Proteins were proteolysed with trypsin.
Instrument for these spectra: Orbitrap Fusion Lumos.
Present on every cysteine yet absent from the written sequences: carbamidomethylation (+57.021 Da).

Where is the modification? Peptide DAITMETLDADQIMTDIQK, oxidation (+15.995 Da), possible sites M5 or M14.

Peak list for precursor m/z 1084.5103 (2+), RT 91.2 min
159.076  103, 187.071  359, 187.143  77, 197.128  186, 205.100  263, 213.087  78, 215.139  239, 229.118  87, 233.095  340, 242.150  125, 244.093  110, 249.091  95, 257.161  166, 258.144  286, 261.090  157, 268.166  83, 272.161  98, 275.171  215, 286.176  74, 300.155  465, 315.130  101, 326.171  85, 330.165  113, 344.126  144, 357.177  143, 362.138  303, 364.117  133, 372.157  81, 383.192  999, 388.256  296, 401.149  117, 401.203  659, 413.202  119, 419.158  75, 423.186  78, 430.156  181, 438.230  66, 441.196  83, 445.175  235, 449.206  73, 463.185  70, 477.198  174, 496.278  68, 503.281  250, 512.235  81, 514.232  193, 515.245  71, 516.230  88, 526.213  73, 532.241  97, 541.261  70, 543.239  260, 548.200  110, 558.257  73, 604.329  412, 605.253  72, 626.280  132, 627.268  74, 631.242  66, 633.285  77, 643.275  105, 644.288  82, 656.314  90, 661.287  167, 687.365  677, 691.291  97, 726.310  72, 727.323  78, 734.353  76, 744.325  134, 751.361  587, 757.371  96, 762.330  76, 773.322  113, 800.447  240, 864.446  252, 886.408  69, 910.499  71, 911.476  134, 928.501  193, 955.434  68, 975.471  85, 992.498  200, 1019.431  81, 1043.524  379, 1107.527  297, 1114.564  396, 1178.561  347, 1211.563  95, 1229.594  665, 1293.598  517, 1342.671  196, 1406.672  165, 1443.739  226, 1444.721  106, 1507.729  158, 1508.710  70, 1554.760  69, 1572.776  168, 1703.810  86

DAITMETLDADQIM[Oxidation]TDIQK, modified at M14. The evidence from y(6) at 751.361, y(10) at 1178.561 and y(11) at 1293.598 fits M14 and not M5.

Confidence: 99%
Identified fragments:
159.076 a(2)
187.071 b(2)
187.143 internal IT-28
197.128 internal IT-18
205.100 internal TM-28
215.139 internal IT
229.118 internal LD
233.095 internal TM
242.150 internal QI
244.093 internal DQ
249.091 internal M[Oxidation]T
257.161 y(2)-18
258.144 y(2)-17
261.090 internal ME
268.166 internal AIT-18
272.161 a(3)
275.171 y(2)
286.176 internal AIT
300.155 b(3)
315.130 internal ADQ
330.165 internal TLD
344.126 internal TME-18
357.177 internal DQI
362.138 internal TME
364.117 internal M[Oxidation]TD
383.192 b(4)-18
388.256 y(3)
401.203 b(4)
430.156 internal DADQ
463.185 internal TMET
477.198 internal IM[Oxidation]TD
503.281 y(4)
514.232 b(5)-18
532.241 b(5)
604.329 y(5)
633.285 a(6)
643.275 b(6)-18
661.287 b(6)
687.365 y(6)-64
744.325 b(7)-18
751.361 y(6)
762.330 b(7)
800.447 y(7)-64
864.446 y(7)
928.501 y(8)-64
975.471 y(8)-17
992.498 y(8)
1107.527 y(9)
1114.564 y(10)-64
1178.561 y(10)
1229.594 y(11)-64
1293.598 y(11)
1406.672 y(12)
1507.729 y(13)
1572.776 y(14)-64
1703.810 y(15)-64